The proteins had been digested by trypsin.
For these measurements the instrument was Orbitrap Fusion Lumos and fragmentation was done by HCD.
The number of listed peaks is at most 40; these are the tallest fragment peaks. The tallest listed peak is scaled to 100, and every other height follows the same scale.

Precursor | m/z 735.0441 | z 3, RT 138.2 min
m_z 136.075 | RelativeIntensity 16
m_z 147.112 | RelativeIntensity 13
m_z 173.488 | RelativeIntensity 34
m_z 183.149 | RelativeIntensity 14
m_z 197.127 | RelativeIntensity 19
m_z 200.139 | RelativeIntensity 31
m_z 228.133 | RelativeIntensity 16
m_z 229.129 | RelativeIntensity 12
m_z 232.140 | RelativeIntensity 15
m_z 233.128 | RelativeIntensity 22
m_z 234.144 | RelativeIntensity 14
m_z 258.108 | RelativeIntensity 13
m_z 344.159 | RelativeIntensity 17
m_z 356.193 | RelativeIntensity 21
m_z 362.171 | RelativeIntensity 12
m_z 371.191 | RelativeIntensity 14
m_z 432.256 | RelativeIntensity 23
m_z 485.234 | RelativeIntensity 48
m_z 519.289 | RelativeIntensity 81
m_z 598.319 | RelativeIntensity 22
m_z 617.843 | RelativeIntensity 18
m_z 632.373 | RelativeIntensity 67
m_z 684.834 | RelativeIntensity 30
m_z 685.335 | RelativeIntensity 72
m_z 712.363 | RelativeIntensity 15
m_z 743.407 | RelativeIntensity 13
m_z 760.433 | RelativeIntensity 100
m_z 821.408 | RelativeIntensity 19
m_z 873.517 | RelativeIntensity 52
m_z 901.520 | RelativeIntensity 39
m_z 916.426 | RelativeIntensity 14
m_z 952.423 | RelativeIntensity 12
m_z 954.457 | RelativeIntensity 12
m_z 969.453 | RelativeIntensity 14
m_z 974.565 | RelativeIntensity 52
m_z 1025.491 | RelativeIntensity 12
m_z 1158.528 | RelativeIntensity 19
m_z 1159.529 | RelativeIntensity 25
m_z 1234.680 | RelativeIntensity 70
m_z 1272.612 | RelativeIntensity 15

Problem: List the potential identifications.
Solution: NLQEIGGPC(+57.02)PYTIQISSLGR
Est. probability: 99%
Lower-ranked matches: none close

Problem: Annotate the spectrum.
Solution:
mz,ion
136.075,imm Y
200.139,a2
228.133,b2
232.140,y2
258.108,internal QE
344.159,internal PYT-H2O
356.193,b3
362.171,internal PYT
371.191,internal LQE
432.256,y4
485.234,b4
519.289,y5
598.319,b5
617.843,y11^2
632.373,y6
712.363,b7
743.407,y7-NH3
760.433,y7
873.517,y8
952.423,b9-NH3
969.453,b9
974.565,y9
1234.680,y11

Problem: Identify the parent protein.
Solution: Alpha-galactosidase A (Gla, P51569), residues 355 to 374.

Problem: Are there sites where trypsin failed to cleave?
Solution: It has none.